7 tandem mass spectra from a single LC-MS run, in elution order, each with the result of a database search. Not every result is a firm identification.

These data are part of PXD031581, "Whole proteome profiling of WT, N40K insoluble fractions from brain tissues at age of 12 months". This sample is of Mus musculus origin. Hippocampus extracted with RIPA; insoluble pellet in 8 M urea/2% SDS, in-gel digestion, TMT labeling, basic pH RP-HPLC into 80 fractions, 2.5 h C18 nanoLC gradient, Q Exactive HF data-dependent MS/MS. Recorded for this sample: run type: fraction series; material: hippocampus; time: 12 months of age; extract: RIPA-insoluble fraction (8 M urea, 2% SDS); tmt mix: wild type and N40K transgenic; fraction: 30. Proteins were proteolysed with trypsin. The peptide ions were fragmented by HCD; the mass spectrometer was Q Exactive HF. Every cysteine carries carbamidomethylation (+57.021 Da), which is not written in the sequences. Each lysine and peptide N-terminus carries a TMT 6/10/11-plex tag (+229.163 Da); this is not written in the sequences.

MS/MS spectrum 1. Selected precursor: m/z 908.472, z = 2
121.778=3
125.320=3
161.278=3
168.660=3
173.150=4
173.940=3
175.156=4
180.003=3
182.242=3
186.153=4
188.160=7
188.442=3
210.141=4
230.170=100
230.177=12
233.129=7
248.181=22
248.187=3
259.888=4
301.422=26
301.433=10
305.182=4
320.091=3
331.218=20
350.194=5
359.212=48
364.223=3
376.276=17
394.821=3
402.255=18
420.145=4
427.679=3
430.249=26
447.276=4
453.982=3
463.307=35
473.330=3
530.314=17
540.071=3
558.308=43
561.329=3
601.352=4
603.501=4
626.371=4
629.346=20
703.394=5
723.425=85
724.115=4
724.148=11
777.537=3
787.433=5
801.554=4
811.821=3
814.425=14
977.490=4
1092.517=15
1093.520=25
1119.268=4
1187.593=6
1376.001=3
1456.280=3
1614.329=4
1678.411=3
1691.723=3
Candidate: EAQAGQYDPYSK with an M+1 precursor
ID confidence: 0.99
Peak labels:
121.778=3 unassigned
125.320=3 unassigned
161.278=3 unassigned
168.660=3 unassigned
173.150=4 unassigned
173.940=3 unassigned
175.156=4 unassigned
180.003=3 unassigned
182.242=3 unassigned
186.153=4 unassigned
188.160=7 unassigned
188.442=3 unassigned
210.141=4 unassigned
230.170=100 whole tag
230.177=12 unassigned
233.129=7 unassigned
248.181=22 unassigned
248.187=3 unassigned
259.888=4 unassigned
301.422=26 unassigned
301.433=10 unassigned
305.182=4 unassigned
320.091=3 unassigned
331.218=20 a1
350.194=5 unassigned
359.212=48 b1
364.223=3 unassigned
376.276=17 y1
394.821=3 unassigned
402.255=18 a2
420.145=4 unassigned
427.679=3 unassigned
430.249=26 b2
447.276=4 unassigned
453.982=3 unassigned
463.307=35 y2
473.330=3 unassigned
530.314=17 a3
540.071=3 unassigned
558.308=43 b3
561.329=3 unassigned
601.352=4 a4
603.501=4 unassigned
626.371=4 y3
629.346=20 b4
703.394=5 unassigned
723.425=85 y4
724.115=4 unassigned
724.148=11 unassigned
777.537=3 unassigned
787.433=5 unassigned
801.554=4 unassigned
811.821=3 unassigned
814.425=14 b6
977.490=4 b7
1092.517=15 b8
1093.520=25 b8 isotope
1119.268=4 unassigned
1187.593=6 unassigned
1376.001=3 unassigned
1456.280=3 unassigned
1614.329=4 unassigned
1678.411=3 unassigned
1691.723=3 unassigned

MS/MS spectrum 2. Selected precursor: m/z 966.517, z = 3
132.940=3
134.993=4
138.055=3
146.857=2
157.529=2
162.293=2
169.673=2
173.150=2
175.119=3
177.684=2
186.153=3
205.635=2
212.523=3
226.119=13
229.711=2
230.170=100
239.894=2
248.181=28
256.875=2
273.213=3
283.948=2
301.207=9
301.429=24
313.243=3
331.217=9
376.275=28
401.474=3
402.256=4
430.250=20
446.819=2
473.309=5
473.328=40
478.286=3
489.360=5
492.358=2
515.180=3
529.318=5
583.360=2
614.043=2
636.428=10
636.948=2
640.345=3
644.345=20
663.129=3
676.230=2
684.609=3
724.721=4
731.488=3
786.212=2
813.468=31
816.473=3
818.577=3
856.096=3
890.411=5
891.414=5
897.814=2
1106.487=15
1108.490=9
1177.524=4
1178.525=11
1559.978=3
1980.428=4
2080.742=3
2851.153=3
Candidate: AEVDMDTDAPQVSHKPGGEPK with an M+2 precursor
ID confidence: 0.98
Peak labels:
132.940=3 unassigned
134.993=4 unassigned
138.055=3 unassigned
146.857=2 unassigned
157.529=2 unassigned
162.293=2 unassigned
169.673=2 unassigned
173.150=2 unassigned
175.119=3 unassigned
177.684=2 unassigned
186.153=3 unassigned
205.635=2 unassigned
212.523=3 unassigned
226.119=13 unassigned
229.711=2 unassigned
230.170=100 whole tag
239.894=2 unassigned
248.181=28 unassigned
256.875=2 unassigned
273.213=3 a1
283.948=2 unassigned
301.207=9 b1
301.429=24 unassigned
313.243=3 unassigned
331.217=9 unassigned
376.275=28 y1
401.474=3 unassigned
402.256=4 a2
430.250=20 b2
446.819=2 unassigned
473.309=5 unassigned
473.328=40 y2
478.286=3 unassigned
489.360=5 unassigned
492.358=2 unassigned
515.180=3 unassigned
529.318=5 b3
583.360=2 unassigned
614.043=2 unassigned
636.428=10 unassigned
636.948=2 unassigned
640.345=3 unassigned
644.345=20 b4
663.129=3 unassigned
676.230=2 unassigned
684.609=3 unassigned
724.721=4 unassigned
731.488=3 unassigned
786.212=2 unassigned
813.468=31 y6
816.473=3 unassigned
818.577=3 unassigned
856.096=3 unassigned
890.411=5 b6
891.414=5 b6 isotope
897.814=2 unassigned
1106.487=15 b8
1108.490=9 unassigned
1177.524=4 b9
1178.525=11 b9 isotope
1559.978=3 unassigned
1980.428=4 unassigned
2080.742=3 unassigned
2851.153=3 unassigned

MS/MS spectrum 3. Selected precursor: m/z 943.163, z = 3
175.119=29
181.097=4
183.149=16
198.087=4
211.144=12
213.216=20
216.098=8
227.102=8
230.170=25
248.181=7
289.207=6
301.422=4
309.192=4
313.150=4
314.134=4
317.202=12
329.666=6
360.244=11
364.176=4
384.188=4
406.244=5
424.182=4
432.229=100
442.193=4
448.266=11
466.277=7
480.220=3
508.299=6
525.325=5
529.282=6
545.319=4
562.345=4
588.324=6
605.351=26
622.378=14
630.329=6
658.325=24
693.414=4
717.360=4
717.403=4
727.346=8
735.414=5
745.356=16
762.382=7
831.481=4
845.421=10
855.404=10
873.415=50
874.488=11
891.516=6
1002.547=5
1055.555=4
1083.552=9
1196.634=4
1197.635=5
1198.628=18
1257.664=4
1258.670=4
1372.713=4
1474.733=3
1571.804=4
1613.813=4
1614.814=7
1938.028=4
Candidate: SDPESQPLLGGGAGGPSAGAPTAPPPRR with an M+1 precursor
ID confidence: 0.90
Peak labels:
175.119=29 y1
181.097=4 unassigned
183.149=16 internal-PL-CO
198.087=4 internal-SQ-H2O
211.144=12 internal-PL
213.216=20 unassigned
216.098=8 internal-SQ
227.102=8 internal-PE
230.170=25 whole tag
248.181=7 unassigned
289.207=6 a1
301.422=4 unassigned
309.192=4 unassigned
313.150=4 internal-SQP
314.134=4 internal-PES
317.202=12 b1
329.666=6 unassigned
360.244=11 unassigned
364.176=4 unassigned
384.188=4 internal-PSAGA
406.244=5 unassigned
424.182=4 unassigned
432.229=100 b2
442.193=4 internal-PESQ
448.266=11 internal-PPPR
466.277=7 unassigned
480.220=3 unassigned
508.299=6 y4-NH3
525.325=5 y4
529.282=6 b3
545.319=4 unassigned
562.345=4 unassigned
588.324=6 unassigned
605.351=26 y5-NH3
622.378=14 y5
630.329=6 a4
658.325=24 b4
693.414=4 y6
717.360=4 a5
717.403=4 unassigned
727.346=8 b5-H2O
735.414=5 unassigned
745.356=16 b5
762.382=7 unassigned
831.481=4 unassigned
845.421=10 a6
855.404=10 b6-H2O
873.415=50 b6
874.488=11 y8-NH3
891.516=6 y8
1002.547=5 y10-NH3
1055.555=4 a8
1083.552=9 b8
1196.634=4 b9
1197.635=5 b9 isotope
1198.628=18 unassigned
1257.664=4 y13-NH3
1258.670=4 y13-NH3 isotope
1372.713=4 unassigned
1474.733=3 unassigned
1571.804=4 unassigned
1613.813=4 y19-NH3
1614.814=7 y19-NH3 isotope
1938.028=4 unassigned

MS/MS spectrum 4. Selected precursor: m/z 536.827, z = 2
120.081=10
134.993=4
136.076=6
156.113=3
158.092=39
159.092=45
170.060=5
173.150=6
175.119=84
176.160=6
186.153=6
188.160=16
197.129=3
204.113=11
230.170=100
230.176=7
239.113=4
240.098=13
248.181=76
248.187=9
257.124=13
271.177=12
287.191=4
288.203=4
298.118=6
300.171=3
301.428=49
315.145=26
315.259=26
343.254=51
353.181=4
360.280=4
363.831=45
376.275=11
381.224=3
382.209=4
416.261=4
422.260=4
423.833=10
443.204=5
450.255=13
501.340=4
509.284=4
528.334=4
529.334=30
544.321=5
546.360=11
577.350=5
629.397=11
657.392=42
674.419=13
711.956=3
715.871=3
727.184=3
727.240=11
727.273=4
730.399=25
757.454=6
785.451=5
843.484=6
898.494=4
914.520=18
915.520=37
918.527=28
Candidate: GQLQQLR with an M+1 precursor
ID confidence: 0.99
Peak labels:
120.081=10 unassigned
134.993=4 unassigned
136.076=6 unassigned
156.113=3 unassigned
158.092=39 y1-NH3
159.092=45 unassigned
170.060=5 unassigned
173.150=6 unassigned
175.119=84 y1
176.160=6 unassigned
186.153=6 unassigned
188.160=16 unassigned
197.129=3 unassigned
204.113=11 unassigned
230.170=100 whole tag
230.176=7 unassigned
239.113=4 unassigned
240.098=13 unassigned
248.181=76 unassigned
248.187=9 unassigned
257.124=13 unassigned
271.177=12 y2-NH3
287.191=4 b1
288.203=4 y2
298.118=6 unassigned
300.171=3 unassigned
301.428=49 unassigned
315.145=26 unassigned
315.259=26 unassigned
343.254=51 unassigned
353.181=4 unassigned
360.280=4 unassigned
363.831=45 unassigned
376.275=11 unassigned
381.224=3 unassigned
382.209=4 unassigned
416.261=4 y3
422.260=4 unassigned
423.833=10 unassigned
443.204=5 unassigned
450.255=13 unassigned
501.340=4 unassigned
509.284=4 unassigned
528.334=4 b3
529.334=30 b3 isotope
544.321=5 y4
546.360=11 unassigned
577.350=5 unassigned
629.397=11 unassigned
657.392=42 unassigned
674.419=13 unassigned
711.956=3 unassigned
715.871=3 unassigned
727.184=3 unassigned
727.240=11 unassigned
727.273=4 unassigned
730.399=25 unassigned
757.454=6 unassigned
785.451=5 unassigned
843.484=6 unassigned
898.494=4 unassigned
914.520=18 unassigned
915.520=37 unassigned
918.527=28 unassigned

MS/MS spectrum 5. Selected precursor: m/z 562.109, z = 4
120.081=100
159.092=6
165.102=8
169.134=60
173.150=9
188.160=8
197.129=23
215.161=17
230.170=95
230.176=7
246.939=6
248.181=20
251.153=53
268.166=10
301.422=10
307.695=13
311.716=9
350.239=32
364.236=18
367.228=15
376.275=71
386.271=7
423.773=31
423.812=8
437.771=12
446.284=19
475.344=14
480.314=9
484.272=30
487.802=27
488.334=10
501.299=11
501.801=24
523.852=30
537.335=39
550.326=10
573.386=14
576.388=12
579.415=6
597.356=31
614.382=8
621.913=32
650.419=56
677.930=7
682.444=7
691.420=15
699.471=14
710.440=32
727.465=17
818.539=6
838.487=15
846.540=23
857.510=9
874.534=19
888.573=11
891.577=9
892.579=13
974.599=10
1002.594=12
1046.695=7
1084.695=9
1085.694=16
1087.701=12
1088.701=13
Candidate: RDLLFQPVAELKK with an M+1 precursor
ID confidence: 0.99
Peak labels:
120.081=100 immonium F
159.092=6 unassigned
165.102=8 unassigned
169.134=60 internal-PV-CO
173.150=9 unassigned
188.160=8 unassigned
197.129=23 internal-PV
215.161=17 unassigned
230.170=95 whole tag
230.176=7 unassigned
246.939=6 unassigned
248.181=20 unassigned
251.153=53 b2++
268.166=10 internal-PVA
301.422=10 unassigned
307.695=13 b3++
311.716=9 unassigned
350.239=32 unassigned
364.236=18 b4++
367.228=15 unassigned
376.275=71 y1
386.271=7 b1
423.773=31 unassigned
423.812=8 y3++
437.771=12 b5++
446.284=19 unassigned
475.344=14 unassigned
480.314=9 unassigned
484.272=30 b2-NH3
487.802=27 unassigned
488.334=10 y4++
501.299=11 b2
501.801=24 b6++
523.852=30 y5++
537.335=39 unassigned
550.326=10 b7++
573.386=14 y6++
576.388=12 unassigned
579.415=6 unassigned
597.356=31 b3-NH3
614.382=8 b3
621.913=32 y7++
650.419=56 unassigned
677.930=7 unassigned
682.444=7 unassigned
691.420=15 unassigned
699.471=14 a4
710.440=32 b4-NH3
727.465=17 b4
818.539=6 unassigned
838.487=15 unassigned
846.540=23 a5
857.510=9 b5-NH3
874.534=19 b5
888.573=11 unassigned
891.577=9 unassigned
892.579=13 unassigned
974.599=10 a6
1002.594=12 b6
1046.695=7 y5
1084.695=9 unassigned
1085.694=16 unassigned
1087.701=12 unassigned
1088.701=13 unassigned

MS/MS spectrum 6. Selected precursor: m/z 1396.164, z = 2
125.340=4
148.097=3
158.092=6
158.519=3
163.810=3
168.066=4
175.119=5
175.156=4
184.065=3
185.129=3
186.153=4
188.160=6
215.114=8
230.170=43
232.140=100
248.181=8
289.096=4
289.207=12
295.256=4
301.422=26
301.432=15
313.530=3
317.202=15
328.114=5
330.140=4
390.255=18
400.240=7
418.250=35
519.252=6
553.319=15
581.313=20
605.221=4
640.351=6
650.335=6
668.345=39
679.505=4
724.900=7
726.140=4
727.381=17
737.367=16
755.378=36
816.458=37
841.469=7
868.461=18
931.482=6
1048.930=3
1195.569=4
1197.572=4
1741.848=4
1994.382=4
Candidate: STYSSLPDDYNCQVDLALTADGR with an M+1 precursor
ID confidence: 0.98
Peak labels:
125.340=4 unassigned
148.097=3 unassigned
158.092=6 y1-NH3
158.519=3 unassigned
163.810=3 unassigned
168.066=4 unassigned
175.119=5 y1
175.156=4 unassigned
184.065=3 unassigned
185.129=3 internal-LA
186.153=4 unassigned
188.160=6 unassigned
215.114=8 y2-NH3
230.170=43 whole tag
232.140=100 y2
248.181=8 unassigned
289.096=4 internal-CQ
289.207=12 a1
295.256=4 unassigned
301.422=26 unassigned
301.432=15 unassigned
313.530=3 unassigned
317.202=15 b1
328.114=5 internal-PDD
330.140=4 y3-NH3
390.255=18 a2
400.240=7 b2-H2O
418.250=35 b2
519.252=6 y5
553.319=15 a3
581.313=20 b3
605.221=4 internal-PDDYN
640.351=6 a4
650.335=6 b4-H2O
668.345=39 b4
679.505=4 unassigned
724.900=7 unassigned
726.140=4 unassigned
727.381=17 a5
737.367=16 b5-H2O
755.378=36 b5
816.458=37 y8
841.469=7 unassigned
868.461=18 b6
931.482=6 y9
1048.930=3 unassigned
1195.569=4 b9
1197.572=4 unassigned
1741.848=4 unassigned
1994.382=4 unassigned

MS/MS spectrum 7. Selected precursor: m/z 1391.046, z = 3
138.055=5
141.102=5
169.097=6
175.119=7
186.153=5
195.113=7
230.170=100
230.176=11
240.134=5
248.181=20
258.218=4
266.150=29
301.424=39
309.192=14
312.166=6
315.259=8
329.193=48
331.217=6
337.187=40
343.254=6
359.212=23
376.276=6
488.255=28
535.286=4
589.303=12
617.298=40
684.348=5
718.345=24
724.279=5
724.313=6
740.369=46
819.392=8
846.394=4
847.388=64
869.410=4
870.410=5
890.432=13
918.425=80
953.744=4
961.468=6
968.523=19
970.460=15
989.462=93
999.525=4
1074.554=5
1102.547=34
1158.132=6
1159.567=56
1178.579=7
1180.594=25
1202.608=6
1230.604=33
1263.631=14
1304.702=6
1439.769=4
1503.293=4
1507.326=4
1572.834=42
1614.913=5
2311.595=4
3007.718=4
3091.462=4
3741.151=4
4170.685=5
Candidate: EEETEAAIGAPPAAPEGPETKPVLM(+15.99)PLTEGPGAEGPR with an M+1 precursor
ID confidence: 0.40
Runners-up: EEETEAAIGAP(+15.99)PAAPEGPETKPVLMPLTEGPGAEGPR with an M+1 precursor [0.10]; EEETEAAIGAPP(+15.99)AAPEGPETKPVLMPLTEGPGAEGPR with an M+1 precursor [0.10]; EEETEAAIGAPPAAPEGPETKP(+15.99)VLMPLTEGPGAEGPR with an M+1 precursor [0.10]
Positional isomers that this scan does not fully resolve.
Peak labels (best match):
138.055=5 unassigned
141.102=5 internal-AP-CO
169.097=6 internal-AP
175.119=7 y1
186.153=5 unassigned
195.113=7 internal-PP
230.170=100 whole tag
230.176=11 unassigned
240.134=5 internal-PAA
248.181=20 unassigned
258.218=4 unassigned
266.150=29 internal-APP
301.424=39 unassigned
309.192=14 unassigned
312.166=6 y3-NH3
315.259=8 unassigned
329.193=48 y3
331.217=6 a1
337.187=40 internal-APPA
343.254=6 unassigned
359.212=23 b1
376.276=6 unassigned
488.255=28 b2
535.286=4 unassigned
589.303=12 a3
617.298=40 b3
684.348=5 unassigned
718.345=24 b4
724.279=5 unassigned
724.313=6 unassigned
740.369=46 y8
819.392=8 a5
846.394=4 unassigned
847.388=64 b5
869.410=4 y9
870.410=5 y9 isotope
890.432=13 a6
918.425=80 b6
953.744=4 unassigned
961.468=6 a7
968.523=19 unassigned
970.460=15 y10
989.462=93 b7
999.525=4 unassigned
1074.554=5 a8
1102.547=34 b8
1158.132=6 unassigned
1159.567=56 b9
1178.579=7 unassigned
1180.594=25 y12
1202.608=6 a10
1230.604=33 b10
1263.631=14 y13-CH4SO
1304.702=6 unassigned
1439.769=4 unassigned
1503.293=4 unassigned
1507.326=4 unassigned
1572.834=42 y16-CH4SO
1614.913=5 unassigned
2311.595=4 unassigned
3007.718=4 unassigned
3091.462=4 unassigned
3741.151=4 unassigned
4170.685=5 unassigned